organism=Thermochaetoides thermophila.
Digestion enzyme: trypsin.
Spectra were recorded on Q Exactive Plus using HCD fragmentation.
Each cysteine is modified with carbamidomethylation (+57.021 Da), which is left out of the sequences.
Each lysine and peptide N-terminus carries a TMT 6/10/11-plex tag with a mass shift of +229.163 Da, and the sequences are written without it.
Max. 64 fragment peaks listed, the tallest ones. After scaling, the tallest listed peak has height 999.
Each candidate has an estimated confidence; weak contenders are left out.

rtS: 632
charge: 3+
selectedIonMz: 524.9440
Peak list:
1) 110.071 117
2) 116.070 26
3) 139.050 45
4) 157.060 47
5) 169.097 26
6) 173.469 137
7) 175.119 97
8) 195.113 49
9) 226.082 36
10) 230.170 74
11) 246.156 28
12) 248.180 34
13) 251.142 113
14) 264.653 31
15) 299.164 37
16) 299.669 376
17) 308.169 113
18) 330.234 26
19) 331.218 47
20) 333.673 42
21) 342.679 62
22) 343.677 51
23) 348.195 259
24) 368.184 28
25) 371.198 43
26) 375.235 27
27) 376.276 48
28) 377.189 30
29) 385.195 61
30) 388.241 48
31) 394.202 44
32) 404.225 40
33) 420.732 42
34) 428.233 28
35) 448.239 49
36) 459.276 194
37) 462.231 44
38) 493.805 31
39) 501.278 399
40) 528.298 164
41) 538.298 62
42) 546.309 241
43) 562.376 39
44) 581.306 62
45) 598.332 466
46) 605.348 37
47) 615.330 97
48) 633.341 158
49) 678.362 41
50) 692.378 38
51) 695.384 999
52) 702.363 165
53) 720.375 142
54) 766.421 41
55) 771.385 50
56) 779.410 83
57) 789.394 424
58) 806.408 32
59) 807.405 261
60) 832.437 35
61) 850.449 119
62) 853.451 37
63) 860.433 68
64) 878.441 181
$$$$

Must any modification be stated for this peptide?
Nope.

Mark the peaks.
175.12 → y1+ +R
246.16 → y2+ +A
404.23 → y4+ +GT
501.28 → y5+ +P
251.14 → y5++
598.33 → y6+ +P
299.67 → y6++
695.38 → y7+ +P
348.20 → y7++
766.42 → y8+ +A
853.45 → y9+ +S
331.22 → b1+ +T
388.24 → b2+ +G
459.28 → b3+ +A
546.31 → b4+ +S
633.34 → b5+ +S
720.38 → b6+ +S
807.41 → b7+ +S
878.44 → b8+ +A
581.31 → y6-NH3+
678.36 → y7-NH3+
462.23 → y10-NH3++
528.30 → b4-H2O+
615.33 → b5-H2O+
702.36 → b6-H2O+
789.39 → b7-H2O+
860.43 → b8-H2O+
605.35 → a5+
692.38 → a6+
779.41 → a7+
850.45 → a8+
169.10 → internal AP
195.11 → internal PP
230.17 → tag ion

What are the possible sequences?
TGASSSSAPPPGTAR (near certain)

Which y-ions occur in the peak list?
y1, y2, y4, y5, y6, y7, y8 and y9.

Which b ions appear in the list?
b1, b2, b3, b4, b5, b6, b7 and b8.

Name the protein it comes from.
Splicing factor Cactin (CTHT_0074270, G0SI28, Chaetomium thermophilum), residues 308 to 322.